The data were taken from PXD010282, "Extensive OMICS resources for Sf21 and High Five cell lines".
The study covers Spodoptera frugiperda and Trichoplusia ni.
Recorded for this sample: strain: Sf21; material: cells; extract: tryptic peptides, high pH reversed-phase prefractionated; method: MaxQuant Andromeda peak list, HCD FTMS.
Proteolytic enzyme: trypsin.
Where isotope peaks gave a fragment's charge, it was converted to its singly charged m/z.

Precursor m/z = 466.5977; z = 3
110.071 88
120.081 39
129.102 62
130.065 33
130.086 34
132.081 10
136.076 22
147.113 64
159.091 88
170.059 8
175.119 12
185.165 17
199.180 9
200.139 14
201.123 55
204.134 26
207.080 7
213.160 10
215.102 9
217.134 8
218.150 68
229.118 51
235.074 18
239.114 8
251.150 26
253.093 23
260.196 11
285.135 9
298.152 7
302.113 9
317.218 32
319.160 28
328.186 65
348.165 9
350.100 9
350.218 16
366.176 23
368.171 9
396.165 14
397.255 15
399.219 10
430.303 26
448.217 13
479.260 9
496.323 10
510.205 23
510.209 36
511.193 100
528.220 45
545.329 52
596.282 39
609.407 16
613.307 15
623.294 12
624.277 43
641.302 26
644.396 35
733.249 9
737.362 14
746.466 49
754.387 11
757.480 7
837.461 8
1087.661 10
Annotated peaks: 110.071: immonium H | 120.081: immonium F | 129.102: y1-H2O | 130.086: y1-NH3 | 147.113: y1 | 185.165: int(LV-CO) | 200.139: y2-H2O | 201.123: y2-NH3 | 213.160: int(LV) | 215.102: int(VD) | 218.150: y2 | 229.118: int(DI) | 253.093: int(HD) | 285.135: int(FH) | 317.218: y3 | 328.186: int(LVD) | 366.176: int(HDI) | 396.165: b3-NH3 | 430.303: y4 | 479.260: int(HDIL) | 510.209: b4-H2O | 511.193: b4-NH3 | 528.220: b4 | 545.329: y5 | 613.307: a5 | 623.294: b5-H2O | 624.277: b5-NH3 | 641.302: b5 | 644.396: y6 | 737.362: b6-NH3 | 754.387: b6 | 757.480: y7
Ranked matches: {"QFHDILVDLVAK": "near certain"}
PTMs: none
Formula: C65H104N16O18
Mass error: -0.1 ppm
Intensity explained: 66%
Cleavages seen: 8 of 11
Observed mass: 1396.771 Da
Order taken from the database: Q1-D4